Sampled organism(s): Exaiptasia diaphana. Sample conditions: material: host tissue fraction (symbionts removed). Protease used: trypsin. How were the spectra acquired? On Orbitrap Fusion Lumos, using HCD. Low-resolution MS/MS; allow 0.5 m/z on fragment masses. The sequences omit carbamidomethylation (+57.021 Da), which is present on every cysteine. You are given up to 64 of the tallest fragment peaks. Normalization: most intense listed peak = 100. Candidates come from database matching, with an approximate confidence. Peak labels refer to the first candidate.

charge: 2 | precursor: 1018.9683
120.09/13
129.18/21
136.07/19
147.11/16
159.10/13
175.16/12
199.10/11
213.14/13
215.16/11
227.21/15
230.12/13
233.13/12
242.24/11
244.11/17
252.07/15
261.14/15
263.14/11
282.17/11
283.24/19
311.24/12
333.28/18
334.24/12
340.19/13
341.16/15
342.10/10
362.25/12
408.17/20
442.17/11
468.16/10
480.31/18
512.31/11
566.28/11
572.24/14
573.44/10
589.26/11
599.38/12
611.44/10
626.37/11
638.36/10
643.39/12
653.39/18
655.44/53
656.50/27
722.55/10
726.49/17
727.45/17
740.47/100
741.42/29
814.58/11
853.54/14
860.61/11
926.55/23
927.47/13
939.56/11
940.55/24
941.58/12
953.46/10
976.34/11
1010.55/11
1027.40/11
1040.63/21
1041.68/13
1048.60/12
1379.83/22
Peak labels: y1 (147.11) | y2 (333.28) | y3 (480.31) | y4 (643.39) | y5 (740.47) | y6 (853.54) | y7 (940.55) | y13²⁺ (814.58) | b2 (263.14) | b5 (653.39) | y1-H2O (129.18) | y4-NH3 (626.37) | Imm-F (120.09) | Imm-Y (136.07) | Imm-W (159.10) | y5 M+1 (741.42) | y7 M+1 (941.58)
Peptide: VYM(ox)NEETDVSIPYFWK
Reliability: 99%
Alternative assignments: none found
PTMs: oxidation on M3; Monoisotopic mass: 2035.9237 Da; Share of listed intensity explained: 35%; From protein: Elongation factor 1-gamma (A0A913WZY6); Location: 281-296; Measured neutral mass: 2035.922 Da; Order not shown by the fragments: V1-Y2, N4-E5, E6-V9